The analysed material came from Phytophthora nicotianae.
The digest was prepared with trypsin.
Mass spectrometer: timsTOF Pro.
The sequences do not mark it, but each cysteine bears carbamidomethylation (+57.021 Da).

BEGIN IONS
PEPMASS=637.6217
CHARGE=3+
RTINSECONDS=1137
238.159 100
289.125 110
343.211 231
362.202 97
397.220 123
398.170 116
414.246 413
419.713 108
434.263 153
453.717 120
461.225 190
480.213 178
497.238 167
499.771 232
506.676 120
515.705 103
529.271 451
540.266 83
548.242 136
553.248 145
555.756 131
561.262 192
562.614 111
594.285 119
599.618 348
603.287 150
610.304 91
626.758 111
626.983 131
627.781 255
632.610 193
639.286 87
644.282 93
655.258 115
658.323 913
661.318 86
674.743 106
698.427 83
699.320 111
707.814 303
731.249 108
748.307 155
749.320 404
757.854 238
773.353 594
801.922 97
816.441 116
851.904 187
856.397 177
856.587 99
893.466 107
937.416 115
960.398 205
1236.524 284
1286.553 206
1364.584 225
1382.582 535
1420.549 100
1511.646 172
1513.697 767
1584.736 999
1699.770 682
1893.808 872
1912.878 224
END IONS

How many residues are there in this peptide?
The peptide is 17 residues long.

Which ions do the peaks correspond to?
343.211	y3
414.246	y4
529.271	y5
658.323	y6
773.353	y7
480.213	y8++
1286.553	y11
707.814	y12++
1513.697	y13
1584.736	y14
398.170	b4
497.238	b5
1382.582	b12
749.320	b13++
397.220	y4-NH3
1236.524	b11-NH3
1364.584	b12-H2O

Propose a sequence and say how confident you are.
DPNAVKPDDWDEDAPAR
Confidence: very strong, 99%

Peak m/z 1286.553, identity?
m/z 1286.553 = y11; the last 11 residues (PDDWDEDAPAR), charge 1+.

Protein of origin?
Calnexin (L915_14727, W2GB85), residues 281 to 297; the same sequence is also encoded elsewhere (other genes: 1).